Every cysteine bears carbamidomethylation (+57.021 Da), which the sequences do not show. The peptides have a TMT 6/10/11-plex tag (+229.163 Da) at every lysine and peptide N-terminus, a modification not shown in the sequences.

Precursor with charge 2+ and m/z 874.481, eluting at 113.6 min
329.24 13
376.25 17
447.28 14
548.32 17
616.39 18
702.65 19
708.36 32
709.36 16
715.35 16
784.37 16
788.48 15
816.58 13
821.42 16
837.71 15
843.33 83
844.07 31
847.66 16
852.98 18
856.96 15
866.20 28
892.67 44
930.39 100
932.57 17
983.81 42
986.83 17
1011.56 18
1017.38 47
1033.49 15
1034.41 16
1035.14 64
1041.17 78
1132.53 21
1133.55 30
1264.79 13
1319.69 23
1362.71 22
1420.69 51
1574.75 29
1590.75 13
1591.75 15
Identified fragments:
- b1, 329.24
- b4, 616.39
- b5, 715.35
- a6, 788.48
- b6, 816.58
- y8, 932.57
- y9, 1033.49
- y10, 1132.53
Peptide matches: {"VTSVVTGFNNLPDR": 0.90}
Elemental formula: C74[13C]4H127N20[15N]O24 | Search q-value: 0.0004 | Neutral mass: 1746.947 Da | Stretches of unproven order: T2-V4, G7-R14

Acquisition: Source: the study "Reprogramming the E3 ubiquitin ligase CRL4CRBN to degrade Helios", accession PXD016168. The sample was obtained from Homo sapiens. Recorded for this sample: run type: fraction series; strain: Jurkat; material: cells; health: T-cell acute lymphoblastic leukemia cell line; time: 4 hours; tmt channels: vehicle (DMSO) x3, ALV1 1 µM, ALV2 1 µM; fraction: 4. Enzyme: trypsin. Fragment spectra were generated by CID and measured on Orbitrap Fusion Lumos. Fragment masses are of low resolution, good to about 0.5 m/z.